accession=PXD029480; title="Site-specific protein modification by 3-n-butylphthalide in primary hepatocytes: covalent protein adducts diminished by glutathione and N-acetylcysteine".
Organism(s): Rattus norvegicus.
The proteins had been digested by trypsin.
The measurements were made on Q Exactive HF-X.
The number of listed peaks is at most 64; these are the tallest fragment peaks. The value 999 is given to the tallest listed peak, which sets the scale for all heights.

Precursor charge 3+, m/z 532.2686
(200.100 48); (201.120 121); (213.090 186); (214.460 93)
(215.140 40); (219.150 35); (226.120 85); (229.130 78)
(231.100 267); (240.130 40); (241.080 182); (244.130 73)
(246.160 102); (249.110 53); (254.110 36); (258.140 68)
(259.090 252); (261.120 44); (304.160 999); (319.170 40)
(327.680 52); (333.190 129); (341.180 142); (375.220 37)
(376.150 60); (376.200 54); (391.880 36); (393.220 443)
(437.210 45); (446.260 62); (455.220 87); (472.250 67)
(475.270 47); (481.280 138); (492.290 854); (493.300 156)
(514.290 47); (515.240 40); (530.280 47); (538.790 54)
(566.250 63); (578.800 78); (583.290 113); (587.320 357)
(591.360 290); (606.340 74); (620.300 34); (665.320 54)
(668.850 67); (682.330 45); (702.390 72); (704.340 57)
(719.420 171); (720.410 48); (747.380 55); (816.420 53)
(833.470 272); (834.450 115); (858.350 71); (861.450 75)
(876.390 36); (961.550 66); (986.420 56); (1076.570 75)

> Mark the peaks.
246.160 -> y2 +AR, 393.220 -> y3 +F, 492.290 -> y4 +V, 591.360 -> y5 +V, 719.420 -> y6 +Q, 833.470 -> y7 +N, 961.550 -> y8 +K, 481.280 -> y8++, 1076.570 -> y9 +D, 538.790 -> y9++, 587.320 -> y10++ +P, 391.880 -> y10+++, 668.850 -> y11++ +Y, 259.090 -> b2 +EE, 876.390 -> b7, 229.130 -> y2-NH3, 376.200 -> y3-NH3, 475.270 -> y4-NH3, 702.390 -> y6-NH3, 816.420 -> y7-NH3, 530.280 -> y9-NH3++, 578.800 -> y10-NH3++, 241.080 -> b2-H2O, 858.350 -> b7-H2O, 986.420 -> b8-H2O, 231.100 -> a2, 244.130 -> internal-DK, 261.120 -> internal-YP, 341.180 -> internal-PDK, 376.150 -> internal-YPD, 455.220 -> internal-PDKN

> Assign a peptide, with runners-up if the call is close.
EEYPDKNQVVFAR (99%)